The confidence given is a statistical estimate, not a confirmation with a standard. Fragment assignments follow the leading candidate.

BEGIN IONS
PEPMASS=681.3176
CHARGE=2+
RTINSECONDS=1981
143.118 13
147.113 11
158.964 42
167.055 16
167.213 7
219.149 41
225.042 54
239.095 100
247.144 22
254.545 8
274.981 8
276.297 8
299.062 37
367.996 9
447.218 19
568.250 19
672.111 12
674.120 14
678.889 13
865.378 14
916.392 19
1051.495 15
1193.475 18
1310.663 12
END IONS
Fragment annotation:
* 147.113 = y1 +K
* 447.218 = y5
* 916.392 = y9
* 247.144 = b2 +FV
* 1051.495 = y11-CH4SO
* 219.149 = a2
Peptide call: FVAQM(+15.99)NAHGGGEK (0.90)
PTMs: oxidation on M5; Elemental formula: C57H88N18O19S; Precursor mass error: +0.9 ppm; Intensity explained: 24%; Cleavages seen: 4 of 12; Protein match: ABC transporter substrate-binding protein (B9G79_02405, A0A1Z3N540); Position in protein: 197-209; Species: Bdellovibrio bacteriovorus

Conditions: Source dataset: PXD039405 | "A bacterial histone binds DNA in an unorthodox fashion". enzyme=trypsin. Ion dissociation was performed by HCD.